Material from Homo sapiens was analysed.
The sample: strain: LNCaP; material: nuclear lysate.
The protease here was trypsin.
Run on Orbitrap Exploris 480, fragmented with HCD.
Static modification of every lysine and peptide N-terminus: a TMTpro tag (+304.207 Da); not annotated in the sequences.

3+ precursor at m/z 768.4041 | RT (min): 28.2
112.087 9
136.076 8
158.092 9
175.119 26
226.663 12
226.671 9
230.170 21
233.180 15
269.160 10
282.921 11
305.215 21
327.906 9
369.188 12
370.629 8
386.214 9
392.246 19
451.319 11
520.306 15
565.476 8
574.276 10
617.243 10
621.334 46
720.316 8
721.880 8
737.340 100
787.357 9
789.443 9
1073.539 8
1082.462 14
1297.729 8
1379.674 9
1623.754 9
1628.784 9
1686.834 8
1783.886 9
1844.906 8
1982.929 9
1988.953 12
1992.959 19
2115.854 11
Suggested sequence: SQPATKTEDYGMGPGR (secure, 99%)
Modifications: only the fixed ones | Molecular formula: C86[13C]14H161N23[15N]4O32S | Calculated monoisotopic mass: 2302.1873 Da | Precursor error: +1.4 ppm | Protein's organism: Homo sapiens | Precursor neutral mass: 2302.190 Da | Stretches of unproven order: A4-T5, T7-D9, G11-M12, G13-G15
Peak assignments: imm(R-NH3) = 112.09, imm(Y) = 136.08, y1-NH3 = 158.09, y1 = 175.12, whole tag = 305.22, y4-NH3 = 369.19, y4 = 386.21, b1 = 392.25, b2 = 520.31, y6 = 574.28, y7-NH3 = 720.32, y7 = 737.34, b5 = 789.44, y10 = 1082.46, y13 = 1686.83, y14 = 1783.89